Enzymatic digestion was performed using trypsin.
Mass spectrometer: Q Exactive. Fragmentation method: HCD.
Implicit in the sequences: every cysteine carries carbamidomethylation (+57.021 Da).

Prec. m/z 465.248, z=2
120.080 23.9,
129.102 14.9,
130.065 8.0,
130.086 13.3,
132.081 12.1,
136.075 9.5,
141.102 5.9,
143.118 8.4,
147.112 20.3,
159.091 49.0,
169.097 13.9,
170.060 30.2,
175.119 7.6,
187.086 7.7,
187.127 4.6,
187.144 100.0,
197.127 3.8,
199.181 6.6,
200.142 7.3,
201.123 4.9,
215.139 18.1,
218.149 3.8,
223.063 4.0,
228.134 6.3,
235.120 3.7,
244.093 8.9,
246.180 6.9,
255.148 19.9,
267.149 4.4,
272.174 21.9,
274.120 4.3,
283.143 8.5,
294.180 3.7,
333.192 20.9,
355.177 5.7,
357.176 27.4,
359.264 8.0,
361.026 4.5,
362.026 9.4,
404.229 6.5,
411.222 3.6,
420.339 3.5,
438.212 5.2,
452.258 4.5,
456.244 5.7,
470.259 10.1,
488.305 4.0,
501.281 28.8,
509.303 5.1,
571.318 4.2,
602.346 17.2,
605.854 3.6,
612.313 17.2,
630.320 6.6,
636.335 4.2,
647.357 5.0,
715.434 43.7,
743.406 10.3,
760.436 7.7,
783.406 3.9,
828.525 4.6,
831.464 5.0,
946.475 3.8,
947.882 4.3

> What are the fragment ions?
147.112 -> y1 | 333.192 -> y2 | 404.229 -> y3 | 501.281 -> y4 | 630.320 -> y5 | 743.406 -> y6 | 129.102 -> y1-H2O | 130.086 -> y1-NH3 | 612.313 -> y5-H2O | 272.174 -> a2 | 456.244 -> p-H2O++ | 355.177 -> int PAW | 411.222 -> int LEPA | 159.091 -> immonium W

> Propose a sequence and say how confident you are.
WLEPAWK (firm, 99%)
Apparently also in the isolation window: TLINELVK (2+, m/z 465.29): 215.139 -> b2 | 246.180 -> y2 | 359.264 -> y3 | 488.305 -> y4 | 602.346 -> y5 | 715.434 -> y6